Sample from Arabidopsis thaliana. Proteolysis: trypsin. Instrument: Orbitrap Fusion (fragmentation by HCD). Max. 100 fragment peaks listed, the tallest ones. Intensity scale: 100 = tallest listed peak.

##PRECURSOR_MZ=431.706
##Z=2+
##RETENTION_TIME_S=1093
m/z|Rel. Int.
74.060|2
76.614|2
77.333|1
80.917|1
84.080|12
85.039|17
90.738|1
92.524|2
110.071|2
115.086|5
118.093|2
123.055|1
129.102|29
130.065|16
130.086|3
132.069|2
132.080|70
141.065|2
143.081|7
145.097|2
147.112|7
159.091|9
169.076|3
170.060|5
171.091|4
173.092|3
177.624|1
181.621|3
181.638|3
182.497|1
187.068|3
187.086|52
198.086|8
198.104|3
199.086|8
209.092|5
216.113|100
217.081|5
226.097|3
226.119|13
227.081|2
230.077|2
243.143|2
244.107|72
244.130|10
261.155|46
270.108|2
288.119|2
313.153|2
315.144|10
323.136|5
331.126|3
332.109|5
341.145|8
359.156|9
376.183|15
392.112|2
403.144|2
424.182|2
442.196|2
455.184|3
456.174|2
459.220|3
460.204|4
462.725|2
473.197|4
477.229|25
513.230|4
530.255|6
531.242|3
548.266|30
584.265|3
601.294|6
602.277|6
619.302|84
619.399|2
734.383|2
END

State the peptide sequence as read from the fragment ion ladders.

A neutral mass of 861.397 Da follows from the precursor at m/z 431.706 with charge 2+.

From a start of water plus a proton (19.018), the y ions read from the C-terminal end:
y1 147.112: +128.094 = K
y2 261.155: +114.043 = N
y3 376.183: +115.028 = D
y4 477.229: +101.046 = T
y5 548.266: +71.037 = A
y6 619.302: +71.036 = A
Gap from the last y ion to MH+: 243.10 = a mass that would fit D + K, or D + Q, or E + N, or G + W

The b-ion series, read from the N-terminus, with a start of 1.007 (one proton):
b2 244.107: +243.100 = a mass that would fit D + Q, or E + N, or G + W
b3 315.144: +71.037 = A

Sequence with mass gaps: (243.100 Da)AATDNK.

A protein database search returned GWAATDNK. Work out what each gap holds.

GW weighs 243.101, for the gap of 243.100.
The whole peptide comes to 861.398 Da, against 861.397 measured.

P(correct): 99%
Fragment annotation:
147.112,y1
261.155,y2
376.183,y3
477.229,y4
548.266,y5
619.302,y6
244.107,b2
315.144,b3
129.102,y1-H2O
130.086,y1-NH3
243.143,y2-H2O
244.130,y2-NH3
359.156,y3-NH3
459.220,y4-H2O
460.204,y4-NH3
530.255,y5-H2O
531.242,y5-NH3
601.294,y6-H2O
602.277,y6-NH3
226.097,b2-H2O
216.113,a2
115.086,AA-CO internal
143.081,AA internal
145.097,AT-CO internal
173.092,AT internal
217.081,TD internal
230.077,DN internal
270.108,ATD-H2O internal
288.119,ATD internal
331.126,TDN internal
74.060,imm. T
84.080,imm. K-NH3
159.091,imm. W